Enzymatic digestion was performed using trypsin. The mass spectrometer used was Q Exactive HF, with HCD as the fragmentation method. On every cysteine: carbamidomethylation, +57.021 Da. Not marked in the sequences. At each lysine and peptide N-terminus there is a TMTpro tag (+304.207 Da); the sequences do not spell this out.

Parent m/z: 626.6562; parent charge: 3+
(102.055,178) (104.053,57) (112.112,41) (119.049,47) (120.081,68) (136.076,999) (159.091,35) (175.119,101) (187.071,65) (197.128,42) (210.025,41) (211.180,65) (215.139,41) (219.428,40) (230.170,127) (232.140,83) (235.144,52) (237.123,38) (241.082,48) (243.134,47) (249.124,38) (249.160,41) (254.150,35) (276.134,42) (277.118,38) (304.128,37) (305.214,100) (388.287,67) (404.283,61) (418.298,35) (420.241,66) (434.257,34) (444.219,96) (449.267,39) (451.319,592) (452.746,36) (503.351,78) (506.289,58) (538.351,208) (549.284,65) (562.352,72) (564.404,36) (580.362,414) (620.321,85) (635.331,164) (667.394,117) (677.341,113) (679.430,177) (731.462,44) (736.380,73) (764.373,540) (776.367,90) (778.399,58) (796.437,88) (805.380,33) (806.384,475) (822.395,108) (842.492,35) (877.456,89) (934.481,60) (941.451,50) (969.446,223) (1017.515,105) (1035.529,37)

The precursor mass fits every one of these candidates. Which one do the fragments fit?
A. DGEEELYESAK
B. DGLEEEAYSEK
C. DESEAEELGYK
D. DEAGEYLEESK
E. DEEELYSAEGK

DEAGEYLEESK (D).

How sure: 99%
Labelled peaks: {"y1": 451.32, "y2": 538.35, "y3": 667.39, "y4": 796.44, "b1": 420.24, "b2": 549.28, "b3": 620.32, "b4": 677.34, "b5": 806.38, "b6": 969.45, "a6": 941.45, "int GE": 187.07, "int LE-CO": 215.14, "int LE": 243.13, "imm E": 102.06, "imm Y": 136.08, "whole tag": 305.21}
Likely co-fragmented peptide: GSGEEIGTYVEK (3+, m/z 626.34): b2 449.27, b3 506.29, y2 580.36, b4 635.33, y3 679.43, b5 764.37, y4 842.49, b6 877.46, b7 934.48, b8 1035.53